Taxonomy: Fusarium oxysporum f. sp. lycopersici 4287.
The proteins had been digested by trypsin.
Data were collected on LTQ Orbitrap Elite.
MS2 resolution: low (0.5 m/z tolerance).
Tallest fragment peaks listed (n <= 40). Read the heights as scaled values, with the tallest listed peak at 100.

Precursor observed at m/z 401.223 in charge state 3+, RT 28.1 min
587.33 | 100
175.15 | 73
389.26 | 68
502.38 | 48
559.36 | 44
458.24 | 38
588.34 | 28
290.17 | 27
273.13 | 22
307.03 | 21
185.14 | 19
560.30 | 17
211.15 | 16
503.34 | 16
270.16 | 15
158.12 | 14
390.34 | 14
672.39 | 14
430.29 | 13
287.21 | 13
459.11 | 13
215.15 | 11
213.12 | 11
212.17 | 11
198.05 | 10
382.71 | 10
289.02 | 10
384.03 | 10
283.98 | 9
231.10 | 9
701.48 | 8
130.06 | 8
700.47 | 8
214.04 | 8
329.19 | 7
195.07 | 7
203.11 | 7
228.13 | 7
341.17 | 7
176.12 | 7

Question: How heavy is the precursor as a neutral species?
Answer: Neutral mass = 3 × (m/z − 1.00728) = 1200.647 Da.

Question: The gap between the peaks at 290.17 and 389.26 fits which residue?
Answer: It works out to 99.09, which fits valine (V) (residue mass 99.07).

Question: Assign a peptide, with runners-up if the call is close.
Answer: ARTEEILVDR [confident, 99%]

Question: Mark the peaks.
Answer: 587.33 is b5, 175.15 is y1, 389.26 is y3, 502.38 is y4, 458.24 is b4, 588.34 is b5 isotope, 290.17 is y2, 273.13 is y2-NH3, 211.15 is b2-NH3, 503.34 is y4 isotope, 158.12 is y1-NH3, 390.34 is y3 isotope, 430.29 is a4, 459.11 is b4 isotope, 700.47 is b6, 329.19 is b3, 195.07 is y3++, 228.13 is b2

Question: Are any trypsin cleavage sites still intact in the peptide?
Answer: 1, located after R2.

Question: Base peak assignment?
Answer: What appears at m/z 587.33 is b5, namely the first 5 residues (ARTEE), charge 1+.

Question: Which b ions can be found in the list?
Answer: b2, b3, b4, b5 and b6.